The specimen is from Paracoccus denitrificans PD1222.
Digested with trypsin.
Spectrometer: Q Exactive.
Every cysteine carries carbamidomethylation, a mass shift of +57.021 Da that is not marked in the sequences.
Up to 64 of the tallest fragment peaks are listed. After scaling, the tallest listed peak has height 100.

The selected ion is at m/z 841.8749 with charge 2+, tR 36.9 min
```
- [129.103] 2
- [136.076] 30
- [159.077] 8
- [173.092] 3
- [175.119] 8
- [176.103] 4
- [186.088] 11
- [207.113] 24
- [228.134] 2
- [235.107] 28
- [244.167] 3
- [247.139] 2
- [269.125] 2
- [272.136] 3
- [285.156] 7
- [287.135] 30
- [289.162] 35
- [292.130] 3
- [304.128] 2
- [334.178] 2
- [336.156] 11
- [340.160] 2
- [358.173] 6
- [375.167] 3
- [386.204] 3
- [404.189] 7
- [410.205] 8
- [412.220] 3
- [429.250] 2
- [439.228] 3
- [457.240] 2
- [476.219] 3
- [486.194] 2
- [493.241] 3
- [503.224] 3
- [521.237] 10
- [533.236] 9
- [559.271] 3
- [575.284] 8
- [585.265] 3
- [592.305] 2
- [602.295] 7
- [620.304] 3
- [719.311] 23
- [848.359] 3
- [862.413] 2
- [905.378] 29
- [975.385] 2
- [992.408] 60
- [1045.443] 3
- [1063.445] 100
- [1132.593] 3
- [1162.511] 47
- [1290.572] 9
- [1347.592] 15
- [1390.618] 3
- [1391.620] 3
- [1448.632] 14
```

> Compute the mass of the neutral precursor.
From (m/z − 1.00728) × 2 we get 1681.735 Da.

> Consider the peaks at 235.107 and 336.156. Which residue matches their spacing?
The separation is 101.049, consistent with threonine (T) at residue mass 101.048.

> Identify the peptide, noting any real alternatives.
YATGQVASGEWEDNR
Confidence in the match: near certain

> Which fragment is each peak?
Imm-Y 136.076 | internal TG 159.077 | internal AT 173.092 | y(1) 175.119 | internal GQ 186.088 | a(2) 207.113 | internal QV 228.134 | b(2) 235.107 | internal TGQ-H2O 269.125 | y(2)-NH3 272.136 | internal GQV 285.156 | internal TGQ 287.135 | y(2) 289.162 | b(3) 336.156 | internal ATGQ 358.173 | b(4)-H2O 375.167 | internal TGQV 386.204 | y(3) 404.189 | a(5) 493.241 | b(5)-H2O 503.224 | b(5) 521.237 | y(4) 533.236 | a(6) 592.305 | b(6)-H2O 602.295 | b(6) 620.304 | y(5) 719.311 | y(6) 848.359 | y(7) 905.378 | y(8)-NH3 975.385 | y(8) 992.408 | y(9)-H2O 1045.443 | y(9) 1063.445 | y(10) 1162.511 | y(11) 1290.572 | y(12) 1347.592 | y(13) 1448.632